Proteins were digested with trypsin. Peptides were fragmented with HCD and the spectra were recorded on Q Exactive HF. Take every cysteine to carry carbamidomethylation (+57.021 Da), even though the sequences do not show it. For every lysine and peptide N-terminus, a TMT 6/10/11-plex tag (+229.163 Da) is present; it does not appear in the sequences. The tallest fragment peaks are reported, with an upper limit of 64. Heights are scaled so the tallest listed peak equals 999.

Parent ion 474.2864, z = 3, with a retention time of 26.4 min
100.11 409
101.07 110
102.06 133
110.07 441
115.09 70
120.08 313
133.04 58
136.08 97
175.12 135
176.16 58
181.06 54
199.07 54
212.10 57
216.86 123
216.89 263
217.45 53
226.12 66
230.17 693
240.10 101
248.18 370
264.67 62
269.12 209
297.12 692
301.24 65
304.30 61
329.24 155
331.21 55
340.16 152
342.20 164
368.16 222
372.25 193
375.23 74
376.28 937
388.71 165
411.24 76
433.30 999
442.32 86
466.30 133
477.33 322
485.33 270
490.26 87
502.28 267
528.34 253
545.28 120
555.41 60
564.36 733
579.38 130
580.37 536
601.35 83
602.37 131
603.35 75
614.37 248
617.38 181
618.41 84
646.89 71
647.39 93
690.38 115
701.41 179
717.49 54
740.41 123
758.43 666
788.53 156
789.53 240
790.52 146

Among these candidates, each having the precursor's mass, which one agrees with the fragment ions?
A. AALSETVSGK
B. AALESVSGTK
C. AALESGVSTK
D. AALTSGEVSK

Choose C, AALESGVSTK. Ion matches (b and y): 5 for A, 6 for B, 8 for C and 3 for D.

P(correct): 99%
Ions assigned: 102.06: E immonium, 230.17: intact tag, 372.25: b2+, 376.28: y1+, 477.33: y2+, 485.33: b3+, 564.36: y3+, 614.37: b4+, 701.41: b5+, 740.41: b6-H2O+, 758.43: b6+